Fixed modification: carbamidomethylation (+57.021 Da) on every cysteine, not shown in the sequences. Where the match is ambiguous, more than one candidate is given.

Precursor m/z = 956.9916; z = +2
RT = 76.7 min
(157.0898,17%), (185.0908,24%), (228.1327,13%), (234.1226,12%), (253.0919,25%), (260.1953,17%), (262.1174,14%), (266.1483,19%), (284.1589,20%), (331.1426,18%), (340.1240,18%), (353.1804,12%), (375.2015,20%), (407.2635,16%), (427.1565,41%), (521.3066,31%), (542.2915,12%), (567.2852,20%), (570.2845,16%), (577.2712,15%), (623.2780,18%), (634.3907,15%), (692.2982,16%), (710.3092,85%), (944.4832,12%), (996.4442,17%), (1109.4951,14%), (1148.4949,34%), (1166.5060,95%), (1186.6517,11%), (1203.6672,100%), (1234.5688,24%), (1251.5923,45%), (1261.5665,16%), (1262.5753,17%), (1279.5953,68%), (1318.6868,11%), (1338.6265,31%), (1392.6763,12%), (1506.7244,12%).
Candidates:
#1 SPVSSHDPSTNGLINFIK	99%
Molecular formula: C84H133N23O28; Explained intensity: 85%; Bond coverage: 10 of 17; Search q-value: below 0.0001; Protein match: Glucose-6-phosphate isomerase (g.34573, A0A1B6EI91); Location: 342-359; Stretches of unproven order: S1-P2, S4-H6, P8-N11, I17-K18
Peak identities: 185.0908 [b2] | 228.1327 [int IN] | 234.1226 [int NF-CO] | 253.0919 [int HD] | 260.1953 [y2] | 262.1174 [int NF] | 266.1483 [b3-H2O] | 284.1589 [b3] | 340.1240 [int SHD] | 353.1804 [b4-H2O] | 375.2015 [int INF] | 407.2635 [y3] | 427.1565 [int SSHD] | 521.3066 [y4] | 570.2845 [int PSTNGL] | 577.2712 [b6-H2O] | 623.2780 [int PVSSHD] | 634.3907 [y5] | 692.2982 [b7-H2O] | 710.3092 [b7] | 1109.4951 [b11] | 1148.4949 [b12-H2O] | 1166.5060 [b12] | 1186.6517 [y11-NH3] | 1203.6672 [y11] | 1251.5923 [a13] | 1261.5665 [b13-H2O] | 1262.5753 [b13-NH3] | 1279.5953 [b13] | 1318.6868 [y12] | 1392.6763 [b14] | 1506.7244 [b15]

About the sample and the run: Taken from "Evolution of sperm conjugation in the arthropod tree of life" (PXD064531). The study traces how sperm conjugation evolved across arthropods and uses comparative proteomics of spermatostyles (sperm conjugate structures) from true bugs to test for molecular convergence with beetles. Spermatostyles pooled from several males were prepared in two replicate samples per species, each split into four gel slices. Sample details: organism: Cuerna striata; material: spermatostyles (pooled from several males); extract: SDS-PAGE gel slice, in-gel tryptic digest; fraction: gel slice 3. Proteins were proteolysed with trypsin. Measured on Orbitrap Fusion Lumos.